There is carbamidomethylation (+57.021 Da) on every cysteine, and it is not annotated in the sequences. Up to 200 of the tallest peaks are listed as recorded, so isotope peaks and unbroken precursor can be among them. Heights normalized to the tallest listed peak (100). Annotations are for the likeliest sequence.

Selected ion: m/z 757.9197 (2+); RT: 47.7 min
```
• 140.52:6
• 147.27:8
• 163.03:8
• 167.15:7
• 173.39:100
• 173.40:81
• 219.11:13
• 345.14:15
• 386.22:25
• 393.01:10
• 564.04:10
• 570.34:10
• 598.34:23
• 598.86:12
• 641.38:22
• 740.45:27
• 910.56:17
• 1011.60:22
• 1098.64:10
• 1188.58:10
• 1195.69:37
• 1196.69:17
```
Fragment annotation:
- 386.22: y3 +PNR
- 570.34: y5 +AI
- 641.38: y6 +A
- 740.45: y7 +V
- 910.56: y9 +GI
- 1011.60: y10 +T
- 1098.64: y11 +S
- 1195.69: y12 +P
- 598.34: y12++
- 219.11: b2 +FA
- 1196.69: y12 isotope
Ranked matches:
* FATPSTGIVAAIPNR [almost certain]
PTMs: none | Molecular formula: C68H111N19O20 | Theoretical neutral mass: 1513.8253 Da | Error: -0.3 ppm | Intensity explained: 45% | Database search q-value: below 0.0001 | Protein match: Ycf48-like protein (hcf1364, A0A0D8FQT2) | Order taken from the database: F1-A2, G7-I8, A11-I12, P13-R15

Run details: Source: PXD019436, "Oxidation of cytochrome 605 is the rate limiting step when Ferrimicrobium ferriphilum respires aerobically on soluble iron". The specimen is from Ferrimicrobium acidiphilum DSM 19497. The sample: run type: fraction series; strain: DSM 19497; material: cells; fraction: basic reverse phase fraction 12. The digestion used trypsin. The spectra come from Orbitrap Fusion, and fragmentation was by HCD.